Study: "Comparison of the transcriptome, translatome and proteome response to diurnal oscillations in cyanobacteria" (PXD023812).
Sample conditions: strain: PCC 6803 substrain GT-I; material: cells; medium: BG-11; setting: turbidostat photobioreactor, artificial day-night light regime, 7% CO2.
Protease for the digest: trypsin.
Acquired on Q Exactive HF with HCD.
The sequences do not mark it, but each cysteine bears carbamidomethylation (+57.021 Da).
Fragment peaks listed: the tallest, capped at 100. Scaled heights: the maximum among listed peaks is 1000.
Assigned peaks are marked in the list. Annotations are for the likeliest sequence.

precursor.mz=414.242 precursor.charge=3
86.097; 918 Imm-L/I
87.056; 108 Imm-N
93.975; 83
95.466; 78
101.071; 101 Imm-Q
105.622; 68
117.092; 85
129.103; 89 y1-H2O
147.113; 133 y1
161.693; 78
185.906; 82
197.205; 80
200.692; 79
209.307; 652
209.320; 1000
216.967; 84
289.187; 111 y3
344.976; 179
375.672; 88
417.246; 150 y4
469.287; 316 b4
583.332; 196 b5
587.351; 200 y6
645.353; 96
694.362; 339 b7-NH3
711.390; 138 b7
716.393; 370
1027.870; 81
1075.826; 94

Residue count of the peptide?
It has 12 residues.

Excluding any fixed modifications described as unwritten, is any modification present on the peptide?
No.

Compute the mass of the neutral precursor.
The value is 1239.704 Da, the product of (m/z − 1.00728) and 3.

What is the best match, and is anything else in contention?
LRQANAGLQAAK
Chance of being right: 99%

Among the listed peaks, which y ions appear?
y1, y3, y4 and y6.

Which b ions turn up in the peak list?
b4, b5 and b7.